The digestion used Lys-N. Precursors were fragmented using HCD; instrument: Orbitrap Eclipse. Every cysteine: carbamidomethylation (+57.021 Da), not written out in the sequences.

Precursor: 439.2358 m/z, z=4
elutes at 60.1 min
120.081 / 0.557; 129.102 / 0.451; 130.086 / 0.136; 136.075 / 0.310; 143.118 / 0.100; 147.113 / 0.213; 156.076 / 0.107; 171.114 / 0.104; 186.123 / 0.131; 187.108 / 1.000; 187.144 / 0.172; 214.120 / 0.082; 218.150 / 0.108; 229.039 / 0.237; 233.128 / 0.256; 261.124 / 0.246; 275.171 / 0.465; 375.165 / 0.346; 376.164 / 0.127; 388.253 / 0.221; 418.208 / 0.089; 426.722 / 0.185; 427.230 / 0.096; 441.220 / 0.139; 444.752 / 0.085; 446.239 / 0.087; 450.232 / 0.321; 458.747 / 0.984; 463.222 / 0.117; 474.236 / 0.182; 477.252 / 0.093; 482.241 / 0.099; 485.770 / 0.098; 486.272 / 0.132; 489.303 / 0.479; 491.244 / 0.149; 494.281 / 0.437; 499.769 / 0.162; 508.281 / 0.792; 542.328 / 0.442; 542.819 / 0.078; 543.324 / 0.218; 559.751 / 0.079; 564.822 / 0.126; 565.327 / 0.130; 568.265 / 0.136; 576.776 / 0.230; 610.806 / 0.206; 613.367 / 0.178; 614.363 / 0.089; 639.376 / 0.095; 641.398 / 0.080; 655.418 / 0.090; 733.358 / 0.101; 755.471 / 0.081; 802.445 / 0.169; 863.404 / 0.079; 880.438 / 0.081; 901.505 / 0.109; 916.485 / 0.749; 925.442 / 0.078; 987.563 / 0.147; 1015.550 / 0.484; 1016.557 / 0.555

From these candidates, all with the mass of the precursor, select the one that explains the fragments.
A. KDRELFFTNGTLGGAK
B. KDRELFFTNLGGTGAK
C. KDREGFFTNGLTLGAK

C

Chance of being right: 99%
Assigned peaks:
m/z 147.113: y1
m/z 218.150: y2
m/z 275.171: y3
m/z 388.253: y4
m/z 489.303: y5
m/z 733.358: b6
m/z 880.438: b7
m/z 491.244: b8++
m/z 576.776: b10++
m/z 129.102: y1-H2O
m/z 130.086: y1-NH3
m/z 641.398: y7-H2O
m/z 863.404: b7-NH3
m/z 482.241: b8-H2O++
m/z 568.265: b10-NH3++
m/z 120.081: immonium F
Likely interfering peptide: KKGLDPYNVLAP/3 at m/z 438.92, with y2 187.108, b5 542.328, b7 802.445, b8 916.485, b9 1015.550